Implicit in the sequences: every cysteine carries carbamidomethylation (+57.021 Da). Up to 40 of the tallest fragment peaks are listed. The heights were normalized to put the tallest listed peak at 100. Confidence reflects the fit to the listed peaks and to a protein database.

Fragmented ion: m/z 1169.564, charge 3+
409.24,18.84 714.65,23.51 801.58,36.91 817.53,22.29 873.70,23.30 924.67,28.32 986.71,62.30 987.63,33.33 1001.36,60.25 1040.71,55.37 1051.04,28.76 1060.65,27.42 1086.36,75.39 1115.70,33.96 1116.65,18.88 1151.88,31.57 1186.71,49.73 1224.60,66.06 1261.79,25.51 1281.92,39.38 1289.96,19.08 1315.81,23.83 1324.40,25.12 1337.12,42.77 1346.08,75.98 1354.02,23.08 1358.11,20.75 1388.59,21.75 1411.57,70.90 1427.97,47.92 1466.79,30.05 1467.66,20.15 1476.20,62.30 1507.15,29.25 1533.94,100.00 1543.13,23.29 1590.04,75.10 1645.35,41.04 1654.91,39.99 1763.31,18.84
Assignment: AKELDEMGADYIAVHTGYDLQAEGQSPLESLR
Match probability: 0.99
Runners-up: n/a
Modified residues: none; Chemical formula: C151H236N40O54S; Calculated monoisotopic mass: 3505.6671 Da; Explained intensity: 62%; Protein: 3-hexulose-6-phosphate synthase (SAV0570, Q99W39); Location: 120-151; Neutral mass: 3505.670 Da; Residues the ladder does not order: A1-E3, L4-E6, G8-A9, Y11-I12, A13-V14, H15-Y18, L20-Q21, S26-R32
Identified fragments: [(1346.08, "y25++"), (1086.36, "y20++"), (1590.04, "y29++"), (1411.57, "y26++"), (1224.60, "y22++"), (986.71, "y9"), (1001.36, "y18++"), (1040.71, "b19++"), (1186.71, "y11"), (1427.97, "y13"), (1281.92, "y23++"), (801.58, "y7"), (1115.70, "y10"), (987.63, "y9 13C"), (1060.65, "b10"), (714.65, "y6 or y13++"), (1543.13, "y14"), (1354.02, "b25++"), (817.53, "b7"), (1388.59, "b26-H2O++"), (1289.96, "b24++"), (1116.65, "y10 13C"), (409.24, "b7++")]

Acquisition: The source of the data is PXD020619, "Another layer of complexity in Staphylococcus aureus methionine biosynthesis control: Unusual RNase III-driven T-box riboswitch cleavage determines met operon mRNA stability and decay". Sample source (organism): Staphylococcus aureus subsp. aureus str. Newman. Sample conditions: strain: Newman; material: cells; medium: chemically defined medium without methionine; treatment: methionine addition after methionine deprivation; dose: 10 mM methionine. Digest: trypsin. Low-resolution MS/MS; allow 0.5 m/z on fragment masses.